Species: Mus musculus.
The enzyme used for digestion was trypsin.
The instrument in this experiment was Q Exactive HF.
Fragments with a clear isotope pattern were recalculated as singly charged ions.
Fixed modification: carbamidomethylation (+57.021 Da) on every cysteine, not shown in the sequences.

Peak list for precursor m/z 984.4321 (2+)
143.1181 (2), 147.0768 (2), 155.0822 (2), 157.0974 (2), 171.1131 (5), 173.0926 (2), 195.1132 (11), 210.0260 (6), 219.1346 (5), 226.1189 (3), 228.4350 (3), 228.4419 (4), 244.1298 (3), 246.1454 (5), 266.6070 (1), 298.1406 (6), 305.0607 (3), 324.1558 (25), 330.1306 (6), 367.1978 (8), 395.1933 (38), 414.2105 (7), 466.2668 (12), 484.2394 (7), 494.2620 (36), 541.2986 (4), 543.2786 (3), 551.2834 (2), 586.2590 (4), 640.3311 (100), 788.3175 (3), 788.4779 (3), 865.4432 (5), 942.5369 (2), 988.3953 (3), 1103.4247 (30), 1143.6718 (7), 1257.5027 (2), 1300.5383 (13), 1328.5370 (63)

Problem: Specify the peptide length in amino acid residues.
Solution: 21 amino acid residues.

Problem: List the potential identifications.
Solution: ARADGDSDAEDPGAPPEAVGA [very strong, 99%]

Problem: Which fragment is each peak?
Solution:
internal-AV-CO: 143.1181
y2: 147.0768
internal-PG: 155.0822
internal-VG: 157.0974
internal-AV: 171.1131
internal-PP: 195.1132
internal-PGA: 226.1189
y3: 246.1454
internal-PEA: 298.1406
internal-PPE: 324.1558
internal-APPE: 395.1933
b4: 414.2105
internal-PPEAV: 494.2620
y6: 543.2786
internal-PPEAVG: 551.2834
b6: 586.2590
y7: 640.3311
b8: 788.3175
y10: 865.4432
b10: 988.3953
b11: 1103.4247
b13: 1257.5027
a14: 1300.5383
b14: 1328.5370

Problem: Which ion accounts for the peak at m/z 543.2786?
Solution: m/z 543.2786 corresponds to y6, i.e. the last 6 residues (PEAVGA), charge 1+.